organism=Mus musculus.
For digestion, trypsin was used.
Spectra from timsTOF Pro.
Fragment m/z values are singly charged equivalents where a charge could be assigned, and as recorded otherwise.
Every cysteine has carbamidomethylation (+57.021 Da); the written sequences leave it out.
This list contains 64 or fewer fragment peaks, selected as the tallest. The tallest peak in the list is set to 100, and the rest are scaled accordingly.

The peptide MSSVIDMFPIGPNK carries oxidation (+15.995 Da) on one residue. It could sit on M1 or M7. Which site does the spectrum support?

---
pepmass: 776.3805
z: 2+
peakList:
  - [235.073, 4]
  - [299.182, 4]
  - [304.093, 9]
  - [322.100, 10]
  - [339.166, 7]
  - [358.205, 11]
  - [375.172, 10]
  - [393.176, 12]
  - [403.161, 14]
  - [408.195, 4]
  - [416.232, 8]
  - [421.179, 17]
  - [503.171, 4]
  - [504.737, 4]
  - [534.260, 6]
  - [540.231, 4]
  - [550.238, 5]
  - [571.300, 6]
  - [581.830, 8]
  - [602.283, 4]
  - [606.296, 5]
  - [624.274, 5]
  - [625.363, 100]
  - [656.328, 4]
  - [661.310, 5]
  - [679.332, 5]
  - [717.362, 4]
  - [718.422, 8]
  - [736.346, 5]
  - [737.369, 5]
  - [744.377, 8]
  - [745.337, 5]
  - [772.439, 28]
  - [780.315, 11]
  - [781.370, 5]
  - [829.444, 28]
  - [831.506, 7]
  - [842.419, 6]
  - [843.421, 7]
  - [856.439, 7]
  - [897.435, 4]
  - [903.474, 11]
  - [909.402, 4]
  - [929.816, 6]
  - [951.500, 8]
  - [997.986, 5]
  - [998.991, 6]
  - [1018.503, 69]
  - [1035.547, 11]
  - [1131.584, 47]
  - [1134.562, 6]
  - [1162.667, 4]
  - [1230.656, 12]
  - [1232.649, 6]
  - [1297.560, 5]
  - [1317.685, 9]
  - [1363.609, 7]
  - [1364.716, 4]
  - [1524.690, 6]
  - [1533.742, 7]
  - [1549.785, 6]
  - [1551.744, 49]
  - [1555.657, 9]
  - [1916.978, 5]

The site of modification is M1; the peptide is M[Oxidation]SSVIDMFPIGPNK. The ion evidence from b4 at 421.179, y9 at 1018.503 and y10 at 1131.584 matches a modified M1 and not a modification on M7.

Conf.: confident
Peak labels:
| m/z | ion |
|---|---|
| 235.073 | b2 |
| 304.093 | b3-H2O |
| 358.205 | y3 |
| 393.176 | a4 |
| 403.161 | b4-H2O |
| 421.179 | b4 |
| 534.260 | b5 |
| 625.363 | y6 |
| 744.377 | prec-CH4SO(2+) |
| 772.439 | y7 |
| 780.315 | b7 |
| 903.474 | y8 |
| 909.402 | b8-H2O |
| 1018.503 | y9 |
| 1131.584 | y10 |
| 1230.656 | y11 |
| 1317.685 | y12 |
| 1551.744 | prec |